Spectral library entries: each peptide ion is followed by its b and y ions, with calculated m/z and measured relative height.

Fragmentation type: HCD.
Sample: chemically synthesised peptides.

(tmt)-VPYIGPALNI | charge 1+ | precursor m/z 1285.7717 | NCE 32
246.145=3 y2
329.239=100 b1
359.229=4 y3
426.291=8 b2
527.319=20 y5
584.340=20 y6
589.355=54 b3
697.424=9 y7
702.439=61 b4
759.460=28 b5
927.550=14 b7
957.540=34 y9
1040.634=13 b8
1154.677=9 b9

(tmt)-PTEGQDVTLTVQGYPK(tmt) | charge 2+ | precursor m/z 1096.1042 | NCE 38
376.276=14 y1
428.271=6 b2
473.328=100 y2
557.313=13 b3
614.335=5 b4
636.392=6 y3
693.413=13 y4
742.393=7 b5
821.472=4 y5
857.420=33 b6
920.540=4 y6
956.489=15 b7
1021.588=4 y7
1057.536=13 b8
1170.620=7 b9
1271.668=5 b10
1370.736=2 b11
1498.795=2 b12
1634.895=2 y13

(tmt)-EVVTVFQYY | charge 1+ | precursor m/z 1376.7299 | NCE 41
182.081=1 y1
359.213=100 b1
458.281=76 b2
557.350=51 b3
658.397=33 b4
757.466=5 b5
904.534=1 b6

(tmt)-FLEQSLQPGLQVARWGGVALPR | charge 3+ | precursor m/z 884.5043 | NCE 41
175.119=38 y1
272.172=52 y2
335.206=1 y7²⁺
377.239=100 b1
385.256=12 y3
456.293=12 y4
490.323=59 b2
506.296=3 y9²⁺
541.815=3 y10²⁺
555.361=4 y5
612.383=10 y6
619.365=89 b3
655.378=5 y12²⁺
669.404=31 y7
711.920=3 y13²⁺
740.431=5 y14²⁺
747.424=62 b4
788.957=44 y15²⁺
834.456=93 b5
852.986=13 y16²⁺
855.484=43 y8
899.015=4 b14²⁺
909.529=13 y17²⁺
947.540=34 b6
953.044=14 y18²⁺
1011.585=3 y9
1017.074=25 y19²⁺
1049.076=11 b17²⁺
1075.599=47 b7
1081.595=17 y20²⁺
1082.622=5 y10
1098.610=11 b18²⁺
1134.129=12 b19²⁺
1138.137=21 y21²⁺
1181.690=2 y11
1190.671=3 b20²⁺
1229.673=5 b9
1239.197=10 b21²⁺
1309.749=2 y12
1422.833=2 y13
1576.907=7 y15

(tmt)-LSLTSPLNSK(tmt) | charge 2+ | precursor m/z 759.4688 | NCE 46
343.254=79 b1
376.276=61 y1
430.286=100 b2
463.308=37 y2
543.370=41 b3
577.351=28 y3
644.418=39 b4
690.435=8 y4
731.450=25 b5
787.488=38 y5
874.520=11 y6
941.587=3 b7
975.567=5 y7
1055.630=2 b8
1142.662=2 b9
1175.683=3 y9

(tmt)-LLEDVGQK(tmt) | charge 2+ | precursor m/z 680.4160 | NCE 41
343.254=65 b1
376.276=37 y1
456.338=28 b2
504.334=12 y2
561.356=44 y3
585.381=22 b3
660.424=43 y4
700.408=100 b4
775.451=18 y5
799.476=15 b5
856.498=12 b6
904.494=15 y6
984.556=8 b7
1017.578=17 y7

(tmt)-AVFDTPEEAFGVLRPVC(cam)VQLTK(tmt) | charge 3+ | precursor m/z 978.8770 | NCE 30
301.207=2 b1
376.276=1 y1
400.276=2 b2
662.371=5 b4
763.419=2 b5
909.037=1 y14²⁺
973.558=3 y15²⁺
979.533=100 b16²⁺
1086.606=2 y17²⁺
1137.130=4 y18²⁺
1173.686=2 y8
1194.643=1 y19²⁺
1268.178=2 y20²⁺

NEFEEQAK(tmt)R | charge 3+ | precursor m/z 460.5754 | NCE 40
175.119=84 y1
244.093=9 b2
266.692=9 y2²⁺
302.211=16 y3²⁺
366.240=45 y4²⁺
430.761=55 y5²⁺
495.283=100 y6²⁺
568.817=46 y7²⁺
633.338=6 y8²⁺

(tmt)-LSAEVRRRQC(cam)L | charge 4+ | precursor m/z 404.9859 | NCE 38
132.102=9 y1
292.133=6 y2
329.859=42 y7³⁺
343.254=100 b1
347.884=3 b7³⁺
366.700=5 y5²⁺
399.917=19 b8³⁺
425.563=15 y10³⁺
430.286=92 b2
442.604=7 b9³⁺
443.271=15 b6²⁺
501.323=51 b3
521.322=3 b7²⁺
594.325=6 y9²⁺
630.366=59 b4
637.841=32 y10²⁺

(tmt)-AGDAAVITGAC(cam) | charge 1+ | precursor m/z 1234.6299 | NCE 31
301.207=4 b1
358.229=2 b2
408.155=3 y4
473.256=37 b3
521.239=3 y5
544.293=13 b4
615.330=38 b5
714.398=100 b6
827.482=100 b7
928.530=53 b8
934.430=2 y10
985.552=25 b9
1056.589=60 b10

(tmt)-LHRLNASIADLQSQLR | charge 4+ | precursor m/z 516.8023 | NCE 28
175.119=4 y1
252.150=2 y4²⁺
288.203=4 y2
416.262=6 y3
440.924=7 b10³⁺
503.294=44 y4
511.309=15 b7²⁺
567.851=20 b8²⁺
603.369=13 b9²⁺
631.352=19 y5
660.883=100 b10²⁺
717.425=19 b11²⁺

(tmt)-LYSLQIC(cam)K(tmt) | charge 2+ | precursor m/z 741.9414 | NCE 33
343.254=100 b1
376.276=74 y1
506.318=53 b2
536.306=69 y2
593.350=46 b3
649.390=51 y3
706.434=39 b4
777.449=49 y4
834.492=65 b5
890.533=26 y5
947.576=32 b6
977.565=52 y6
1107.607=10 b7
1140.628=63 y7

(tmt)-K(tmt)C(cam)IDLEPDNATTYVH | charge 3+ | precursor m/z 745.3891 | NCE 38
156.077=100 y1
255.145=16 y2
294.218=2 b1²⁺
374.233=6 b2²⁺
418.208=3 y3
430.775=4 b3²⁺
488.289=77 b4²⁺
519.256=1 y4
544.831=19 b5²⁺
587.428=5 b1
609.352=69 b6²⁺
657.878=3 b7²⁺
715.392=33 b8²⁺
747.459=2 b2
772.413=21 b9²⁺
807.932=10 b10²⁺
858.456=2 b11²⁺
860.543=2 b3
975.570=11 b4
1088.654=4 b5
1217.696=14 b6

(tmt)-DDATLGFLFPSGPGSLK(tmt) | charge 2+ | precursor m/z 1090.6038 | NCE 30
345.197=10 b1
376.276=22 y1
460.224=26 b2
486.290=1 y8²⁺
489.360=6 y2
531.261=10 b3
559.824=1 y9²⁺
576.392=3 y3
632.309=17 b4
730.466=15 y5
745.393=24 b5
787.488=15 y6
802.414=15 b6
874.520=6 y7
949.483=31 b7
971.572=100 y8
1062.567=45 b8
1118.641=33 y9
1209.635=54 b9
1231.725=13 y10
1378.793=5 y11
1393.720=4 b11
1435.815=12 y12
1450.742=3 b12
1548.899=4 y13
1649.946=2 y14
1720.984=3 y15
1804.932=2 b16
1836.010=1 y16